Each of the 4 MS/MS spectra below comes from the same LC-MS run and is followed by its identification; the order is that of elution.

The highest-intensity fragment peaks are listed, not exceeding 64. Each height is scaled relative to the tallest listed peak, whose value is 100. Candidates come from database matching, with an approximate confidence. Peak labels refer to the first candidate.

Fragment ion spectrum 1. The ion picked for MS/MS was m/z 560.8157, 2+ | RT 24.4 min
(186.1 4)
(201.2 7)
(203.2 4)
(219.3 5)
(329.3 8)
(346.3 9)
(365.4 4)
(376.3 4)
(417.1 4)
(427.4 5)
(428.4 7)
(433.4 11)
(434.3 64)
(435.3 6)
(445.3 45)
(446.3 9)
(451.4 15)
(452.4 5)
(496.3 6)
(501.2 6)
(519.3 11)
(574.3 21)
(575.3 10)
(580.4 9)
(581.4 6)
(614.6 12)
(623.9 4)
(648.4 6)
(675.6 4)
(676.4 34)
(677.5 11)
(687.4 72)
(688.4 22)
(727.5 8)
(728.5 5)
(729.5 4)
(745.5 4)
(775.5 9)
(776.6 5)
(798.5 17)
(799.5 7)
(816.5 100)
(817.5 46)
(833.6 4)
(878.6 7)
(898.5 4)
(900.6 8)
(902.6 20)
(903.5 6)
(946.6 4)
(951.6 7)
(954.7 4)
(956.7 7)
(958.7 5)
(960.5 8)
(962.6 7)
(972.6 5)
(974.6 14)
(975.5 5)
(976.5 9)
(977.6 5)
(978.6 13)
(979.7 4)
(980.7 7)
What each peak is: 329.3 = y4-NH3, 346.3 = y4, 434.3 = b1, 435.3 = b1 M+1, 445.3 = y5, 446.3 = y5 M+1, 519.3 = a2, 574.3 = y6, 575.3 = y6 M+1, 648.4 = a3, 676.4 = b3, 677.5 = b3 M+1, 687.4 = y7, 688.4 = y7 M+1, 775.5 = b4, 776.6 = b4 M+1, 946.6 = b7
Assignment: [iTRAQ8plex]-EIEVGGGR [99%]
Elemental formula: C40[13C]7H81N14[15N]O16 | Precursor neutral mass: 1119.617 Da | Order not fixed by the main ion series: none

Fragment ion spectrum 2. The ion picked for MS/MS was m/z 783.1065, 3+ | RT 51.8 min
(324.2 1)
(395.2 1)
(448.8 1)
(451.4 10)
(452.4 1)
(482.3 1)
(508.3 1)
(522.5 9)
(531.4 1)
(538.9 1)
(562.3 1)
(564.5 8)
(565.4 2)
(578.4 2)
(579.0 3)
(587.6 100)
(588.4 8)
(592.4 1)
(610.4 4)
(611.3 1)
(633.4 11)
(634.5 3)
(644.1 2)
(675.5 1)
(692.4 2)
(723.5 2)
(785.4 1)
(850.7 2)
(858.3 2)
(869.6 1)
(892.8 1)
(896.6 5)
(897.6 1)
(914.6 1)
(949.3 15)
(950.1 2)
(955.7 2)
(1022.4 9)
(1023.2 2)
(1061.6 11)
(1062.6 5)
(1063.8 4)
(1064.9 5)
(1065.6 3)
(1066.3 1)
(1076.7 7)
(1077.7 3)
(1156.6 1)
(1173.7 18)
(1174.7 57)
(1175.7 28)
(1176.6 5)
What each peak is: 451.4 = y1, 452.4 = y1 M+1, 564.5 = y2, 565.4 = y2 M+1, 578.4 = y8-H2O++, 587.6 = y8++, 633.4 = b3, 634.5 = b3 M+1, 644.1 = y9++, 692.4 = y3, 850.7 = y5, 858.3 = y13++, 896.6 = b6-H2O, 897.6 = b6-H2O M+1, 949.3 = b15++ or y15-H2O++, 1061.6 = b7, 1062.6 = b7 M+1, 1076.7 = y7, 1077.7 = y7 M+1, 1173.7 = y8, 1174.7 = b8, 1175.7 = b8 M+1
Assignment: [iTRAQ8plex]-QEAPPSFLPPEASQLK[iTRAQ8plex] [99%]
Elemental formula: C93[13C]14H171N25[15N]2O31 | Precursor neutral mass: 2346.298 Da | Order not fixed by the main ion series: Q1-A3, P4-F7, P10-E11, A12-S13

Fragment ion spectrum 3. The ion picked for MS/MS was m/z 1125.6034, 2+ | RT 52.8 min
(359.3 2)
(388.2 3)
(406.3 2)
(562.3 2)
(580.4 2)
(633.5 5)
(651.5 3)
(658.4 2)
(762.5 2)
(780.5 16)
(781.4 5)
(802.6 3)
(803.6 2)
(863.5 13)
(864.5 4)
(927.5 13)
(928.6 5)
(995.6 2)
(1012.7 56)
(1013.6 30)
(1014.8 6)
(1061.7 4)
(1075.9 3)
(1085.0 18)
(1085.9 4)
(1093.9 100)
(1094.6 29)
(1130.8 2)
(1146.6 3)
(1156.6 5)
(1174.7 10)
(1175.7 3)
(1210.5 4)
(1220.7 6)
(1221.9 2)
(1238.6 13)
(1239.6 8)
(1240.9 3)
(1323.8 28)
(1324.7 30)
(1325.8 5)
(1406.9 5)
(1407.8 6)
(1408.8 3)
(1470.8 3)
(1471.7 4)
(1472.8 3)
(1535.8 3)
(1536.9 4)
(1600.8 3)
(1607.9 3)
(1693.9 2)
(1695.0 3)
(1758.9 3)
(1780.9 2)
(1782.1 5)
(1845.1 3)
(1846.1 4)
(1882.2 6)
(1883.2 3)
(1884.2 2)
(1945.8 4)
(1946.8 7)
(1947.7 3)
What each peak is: 359.3 = y3, 406.3 = b1, 562.3 = b3-H2O, 580.4 = b3, 633.5 = b4-H2O, 651.5 = b4, 658.4 = y6, 762.5 = b5-H2O, 780.5 = b5, 781.4 = b5 M+1, 802.6 = y8, 927.5 = b6, 928.6 = b6 M+1, 995.6 = y10-NH3, 1012.7 = y10, 1013.6 = y10 M+1, 1220.7 = b9-H2O, 1221.9 = b9-H2O M+1, 1238.6 = b9, 1239.6 = b9 M+1, 1323.8 = y13, 1470.8 = y14, 1845.1 = y18, 1846.1 = y18 M+1
Assignment: [iTRAQ8plex]-TSSAEM[Oxidation]PTIPLGSAVEAIR [99%]
Elemental formula: C89[13C]7H164N25[15N]O33S | Precursor neutral mass: 2249.192 Da | Order not fixed by the main ion series: P7-I9, P10-L11, G12-S13, A14-E16, A17-R19

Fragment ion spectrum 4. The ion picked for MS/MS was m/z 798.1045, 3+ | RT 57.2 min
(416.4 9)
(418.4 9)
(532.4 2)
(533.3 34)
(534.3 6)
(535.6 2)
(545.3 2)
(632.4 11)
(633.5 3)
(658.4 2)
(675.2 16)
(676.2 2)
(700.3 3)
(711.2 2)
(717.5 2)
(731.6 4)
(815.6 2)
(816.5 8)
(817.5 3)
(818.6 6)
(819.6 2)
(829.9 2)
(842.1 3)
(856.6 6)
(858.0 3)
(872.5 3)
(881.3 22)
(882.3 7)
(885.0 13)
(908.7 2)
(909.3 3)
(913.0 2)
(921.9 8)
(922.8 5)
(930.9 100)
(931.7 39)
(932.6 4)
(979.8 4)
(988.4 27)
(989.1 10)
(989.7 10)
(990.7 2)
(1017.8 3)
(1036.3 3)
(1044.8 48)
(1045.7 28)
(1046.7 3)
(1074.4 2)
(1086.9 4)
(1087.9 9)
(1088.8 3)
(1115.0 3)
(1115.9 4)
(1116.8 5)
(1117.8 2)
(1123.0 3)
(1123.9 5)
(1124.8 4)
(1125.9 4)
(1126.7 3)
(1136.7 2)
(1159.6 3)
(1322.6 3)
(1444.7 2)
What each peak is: 416.4 = y4, 418.4 = b1, 533.3 = b2, 534.3 = b2 M+1, 545.3 = y5, 632.4 = b3, 633.5 = b3 M+1, 658.4 = y6, 675.2 = b9++, 818.6 = y7, 819.6 = y7 M+1, 881.3 = y15++, 921.9 = y16-H2O++ or y16-NH3++, 930.9 = y16++, 988.4 = y17++, 989.1 = b14++, 1017.8 = b15++, 1044.8 = y9, 1045.7 = y9 M+1, 1074.4 = b16++, 1159.6 = y10, 1322.6 = y11
Assignment: [iTRAQ8plex]-IDVPANRYDLLC[Carbamidomethyl]LEGLAR [99%]
Elemental formula: C98[13C]7H174N29[15N]O31S | Precursor neutral mass: 2391.292 Da | Order not fixed by the main ion series: P4-R7, A17-R18

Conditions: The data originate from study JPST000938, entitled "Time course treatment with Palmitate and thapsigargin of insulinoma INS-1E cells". Sample organism: Rattus rattus. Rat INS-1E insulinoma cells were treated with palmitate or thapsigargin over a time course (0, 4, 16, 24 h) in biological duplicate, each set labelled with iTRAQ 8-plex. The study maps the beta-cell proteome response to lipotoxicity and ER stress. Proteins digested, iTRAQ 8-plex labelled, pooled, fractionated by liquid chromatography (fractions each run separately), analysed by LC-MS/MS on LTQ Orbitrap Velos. Recorded for this sample: material: INS-1E insulinoma cells; strain: INS-1E. Digestion enzyme: trypsin. Peptides were fragmented with CID and the spectra were recorded on LTQ Orbitrap Velos. Fragment tolerance: 0.5 m/z.